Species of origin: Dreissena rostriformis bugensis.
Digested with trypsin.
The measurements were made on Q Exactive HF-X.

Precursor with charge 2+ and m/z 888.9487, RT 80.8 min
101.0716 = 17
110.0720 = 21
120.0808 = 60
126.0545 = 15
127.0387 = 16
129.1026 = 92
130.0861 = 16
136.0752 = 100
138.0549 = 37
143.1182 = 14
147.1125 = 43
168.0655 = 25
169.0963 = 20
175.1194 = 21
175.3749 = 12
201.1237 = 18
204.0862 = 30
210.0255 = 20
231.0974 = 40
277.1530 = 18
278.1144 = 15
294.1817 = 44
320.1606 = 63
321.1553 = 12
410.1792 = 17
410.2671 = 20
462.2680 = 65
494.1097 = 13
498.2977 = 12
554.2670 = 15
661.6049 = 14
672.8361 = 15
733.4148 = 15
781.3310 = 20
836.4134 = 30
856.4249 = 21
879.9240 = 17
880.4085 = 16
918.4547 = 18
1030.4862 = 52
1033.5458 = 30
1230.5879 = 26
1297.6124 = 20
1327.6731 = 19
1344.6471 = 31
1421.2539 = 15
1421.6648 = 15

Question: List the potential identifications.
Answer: GVYLNSLGHTDGTPAFK
How sure: confident, 99%

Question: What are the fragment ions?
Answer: 110.0720 -> H immonium, 120.0808 -> F immonium, 129.1026 -> a2, 130.0861 -> y1-NH3, 136.0752 -> Y immonium, 147.1125 -> y1, 169.0963 -> int. PA, 201.1237 -> int. SL, 277.1530 -> y2-NH3, 294.1817 -> y2, 320.1606 -> b3, 462.2680 -> y4, 672.8361 -> y13^2+, 836.4134 -> y8, 1030.4862 -> y10, 1230.5879 -> y12, 1297.6124 -> b13-H2O, 1344.6471 -> y13

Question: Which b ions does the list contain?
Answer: b3.

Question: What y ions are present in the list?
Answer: y1, y2, y4, y8, y10, y12 and y13.

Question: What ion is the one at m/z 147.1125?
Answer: m/z 147.1125 corresponds to y1, i.e. the last residue (K), charge 1+.

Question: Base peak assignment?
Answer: The peak at m/z 136.0752 is assigned to Y immonium, which represents the immonium ion of tyrosine.